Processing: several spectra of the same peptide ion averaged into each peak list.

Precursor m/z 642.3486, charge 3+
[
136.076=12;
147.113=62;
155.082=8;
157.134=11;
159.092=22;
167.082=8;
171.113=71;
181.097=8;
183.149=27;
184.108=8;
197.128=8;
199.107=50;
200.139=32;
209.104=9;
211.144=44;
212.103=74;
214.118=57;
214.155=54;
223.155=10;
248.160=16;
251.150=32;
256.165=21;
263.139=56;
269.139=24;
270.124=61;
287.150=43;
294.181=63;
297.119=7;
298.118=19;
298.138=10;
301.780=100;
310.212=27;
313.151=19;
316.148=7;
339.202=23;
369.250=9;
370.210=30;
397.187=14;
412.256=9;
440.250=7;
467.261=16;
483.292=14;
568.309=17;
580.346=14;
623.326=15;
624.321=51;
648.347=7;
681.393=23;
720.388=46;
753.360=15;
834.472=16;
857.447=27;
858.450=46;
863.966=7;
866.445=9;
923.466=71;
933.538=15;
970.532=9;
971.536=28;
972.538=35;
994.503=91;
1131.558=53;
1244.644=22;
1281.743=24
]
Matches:
1. TPNI(+14.02)QIIHAGLEC(+57.02)GLFK	99%
Modified residues: methylation on I4 and carbamidomethylation on C13; Molecular formula: C87H141N23O24S; Theoretical neutral mass: 1924.0241 Da; Share of listed intensity explained: 41%; Bonds covered: 13 of 16; Protein: Cytosol non-specific dipeptidase (pepD, P15288); Taxon: Escherichia coli; Order not shown by the fragments: T1-P2, C13-L15
Ion assignments: 147.113 y1, 171.113 a2, 181.097 b2-H2O, 199.107 b2, 294.181 y2, 313.151 b3, 339.202 internal PNI(+14.02), 369.250 internal I(+14.02)QI, 370.210 internal NI(+14.02)Q, 412.256 a4, 440.250 b4, 467.261 internal PNI(+14.02)Q, 483.292 internal NI(+14.02)QI, 568.309 b5, 580.346 internal PNI(+14.02)QI, 624.321 y5, 681.393 b6, 753.360 y6, 863.966 y15++, 866.445 y7, 923.466 y8, 994.503 y9, 1131.558 y10, 1244.644 y11

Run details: This one is from Escherichia coli. MS2 fragmentation method: HCD.